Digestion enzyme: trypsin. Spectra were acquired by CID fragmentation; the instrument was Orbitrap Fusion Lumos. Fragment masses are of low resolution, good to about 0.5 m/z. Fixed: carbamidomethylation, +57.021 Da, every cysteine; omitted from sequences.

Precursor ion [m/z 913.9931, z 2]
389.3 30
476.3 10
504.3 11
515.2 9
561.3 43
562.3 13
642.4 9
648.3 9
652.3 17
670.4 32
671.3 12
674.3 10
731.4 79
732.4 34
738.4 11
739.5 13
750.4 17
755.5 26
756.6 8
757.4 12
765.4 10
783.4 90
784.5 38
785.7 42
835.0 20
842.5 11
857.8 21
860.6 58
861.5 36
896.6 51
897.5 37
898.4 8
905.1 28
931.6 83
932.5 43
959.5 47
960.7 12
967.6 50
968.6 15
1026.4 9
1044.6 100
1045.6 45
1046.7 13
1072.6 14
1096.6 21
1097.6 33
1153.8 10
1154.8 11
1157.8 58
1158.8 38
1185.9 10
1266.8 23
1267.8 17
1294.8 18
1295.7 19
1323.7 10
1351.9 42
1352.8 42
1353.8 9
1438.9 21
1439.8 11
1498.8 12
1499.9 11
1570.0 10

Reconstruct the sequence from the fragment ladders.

Converting the precursor at m/z 913.9931 (2+) to neutral mass gives 1825.972 Da.

From the C-terminus, the y series, with water plus one proton (19.018) as its origin:
y? 389.3: +370.3 = a gap (residues unknown)
y? 504.3: +115.0 = D
y? 561.3: +57.0 = G
y? 674.3: +113.0 = L/I
y? 731.4: +57.1 = G
y? 860.6: +129.2 = E
y? 931.6: +71.0 = A
y? 1044.6: +113.0 = L/I
y? 1157.8: +113.2 = L/I
y? 1294.8: +137.0 = H
y? 1351.9: +57.1 = G
y? 1498.8: +146.9 = F
y? 1570.0: +71.2 = A
From the last y ion up to MH+: 257.0 = a gap that may be A + W, or C(+57.02) + P, or E + K/Q, or R + T (this step gives no order)

Here is the b series, read from the N-terminus and starting from a proton (1.007):
b? 476.3: +475.3 = a gap (residues unknown)
b? 670.4: +194.1 = a gap that may be G + H, or P + P (this step gives no order)
b? 783.4: +113.0 = L/I
b? 896.6: +113.2 = L/I
b? 967.6: +71.0 = A
b? 1096.6: +129.0 = E
b? 1153.8: +57.2 = G
b? 1266.8: +113.0 = L/I
b? 1323.7: +56.9 = G

These singly charged ions give only part of the sequence: (257.0 Da)AFGHLLAEGLGD(370.3 Da). L stands for leucine or isoleucine, which have the same mass.

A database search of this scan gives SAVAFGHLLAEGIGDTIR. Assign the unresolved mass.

- SAV: calculated 257.138, observed 257.0
- TIR: calculated 370.233, observed 370.3
Whole peptide: calculated 1825.969 Da, measured 1825.972.

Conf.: confident
Labelled peaks:
389.3 y3
476.3 b5
504.3 y4
561.3 y5
562.3 y5 isotope
642.4 a7
652.3 b7-H2O
670.4 b7
671.3 b7 isotope
674.3 y6
731.4 y7
732.4 y7 isotope
755.5 a8
765.4 b8-H2O
783.4 b8
784.5 b8 isotope
785.7 y15 2+
835.0 y16 2+
842.5 y8-H2O
860.6 y8
861.5 y8 isotope
896.6 b9
897.5 b9 isotope
905.1 parent-H2O 2+
931.6 y9
932.5 y9 isotope
967.6 b10
968.6 b10 isotope
1044.6 y10
1045.6 y10 isotope
1096.6 b11
1153.8 b12
1157.8 y11
1158.8 y11 isotope
1266.8 b13
1267.8 b13 isotope
1294.8 y12
1295.7 a14
1323.7 b14
1351.9 y13
1352.8 y13 isotope
1498.8 y14
1499.9 y14 isotope
1570.0 y15